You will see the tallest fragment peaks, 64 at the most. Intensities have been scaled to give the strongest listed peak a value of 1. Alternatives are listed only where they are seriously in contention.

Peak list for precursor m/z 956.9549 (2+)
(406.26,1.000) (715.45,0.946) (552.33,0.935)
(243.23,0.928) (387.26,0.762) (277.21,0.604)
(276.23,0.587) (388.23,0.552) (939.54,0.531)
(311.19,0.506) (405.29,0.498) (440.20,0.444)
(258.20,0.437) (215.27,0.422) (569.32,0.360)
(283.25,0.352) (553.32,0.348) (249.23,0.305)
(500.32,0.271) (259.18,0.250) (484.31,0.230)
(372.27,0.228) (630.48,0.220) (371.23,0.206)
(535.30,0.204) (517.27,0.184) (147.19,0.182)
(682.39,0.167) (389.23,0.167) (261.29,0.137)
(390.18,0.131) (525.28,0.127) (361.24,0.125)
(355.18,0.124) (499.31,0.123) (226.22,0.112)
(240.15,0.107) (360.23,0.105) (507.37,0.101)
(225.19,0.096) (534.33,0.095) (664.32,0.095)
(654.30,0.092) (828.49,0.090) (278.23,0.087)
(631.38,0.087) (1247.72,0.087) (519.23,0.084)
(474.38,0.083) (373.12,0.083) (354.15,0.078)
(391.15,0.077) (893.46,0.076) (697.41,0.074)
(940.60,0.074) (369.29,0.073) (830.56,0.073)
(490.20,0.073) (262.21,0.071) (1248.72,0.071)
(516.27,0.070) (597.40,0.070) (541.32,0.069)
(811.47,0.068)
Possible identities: {"IYNQM(ox)SNSESIIQQNK": "90%"}
Calculated monoisotopic mass: 1911.8996 Da | Mass error: -2.3 ppm | Share of listed intensity explained: 24% | Backbone bonds with an ion: 8 of 15 | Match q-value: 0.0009 | Neutral mass: 1911.895 Da
Peak identities:
(406.26,1.000)[none] (715.45,0.946)[none] (552.33,0.935)[none]
(243.23,0.928)[y2-H2O] (387.26,0.762)[none] (277.21,0.604)[b2]
(276.23,0.587)[none] (388.23,0.552)[none] (939.54,0.531)[none]
(311.19,0.506)[none] (405.29,0.498)[none] (440.20,0.444)[none]
(258.20,0.437)[none] (215.27,0.422)[none] (569.32,0.360)[none]
(283.25,0.352)[none] (553.32,0.348)[none] (249.23,0.305)[a2]
(500.32,0.271)[y4-NH3] (259.18,0.250)[none] (484.31,0.230)[none]
(372.27,0.228)[y3-NH3] (630.48,0.220)[y5] (371.23,0.206)[y3-H2O]
(535.30,0.204)[none] (517.27,0.184)[y4] (147.19,0.182)[y1]
(682.39,0.167)[none] (389.23,0.167)[none] (261.29,0.137)[y2]
(390.18,0.131)[none] (525.28,0.127)[none] (361.24,0.125)[none]
(355.18,0.124)[none] (499.31,0.123)[y4-H2O] (226.22,0.112)[none]
(240.15,0.107)[none] (360.23,0.105)[none] (507.37,0.101)[none]
(225.19,0.096)[none] (534.33,0.095)[none] (664.32,0.095)[none]
(654.30,0.092)[none] (828.49,0.090)[none] (278.23,0.087)[none]
(631.38,0.087)[y5 isotope] (1247.72,0.087)[y11] (519.23,0.084)[b4]
(474.38,0.083)[none] (373.12,0.083)[none] (354.15,0.078)[none]
(391.15,0.077)[none] (893.46,0.076)[none] (697.41,0.074)[none]
(940.60,0.074)[none] (369.29,0.073)[none] (830.56,0.073)[y7]
(490.20,0.073)[none] (262.21,0.071)[none] (1248.72,0.071)[y11 isotope]
(516.27,0.070)[none] (597.40,0.070)[none] (541.32,0.069)[none]
(811.47,0.068)[none]

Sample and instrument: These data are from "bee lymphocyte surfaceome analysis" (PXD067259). Organism of origin: Apis mellifera. Hemolymph hemocytes pelleted, washed with EDTA-DPBS or EDTA-ABC, cell-surface shaving with trypsin 1 h at 37°C, supernatant further digested 16 h, Omix tip cleanup; nano LC (uPAC column) on Orbitrap Exploris 240, 60 min DDA shotgun. The sample: material: hemocytes; extract: cell-surface tryptic shaving peptides. The digestion used trypsin. MS/MS on Orbitrap Exploris 240, fragmentation by HCD. Fragments were measured at unit resolution, so match them within 0.5 m/z.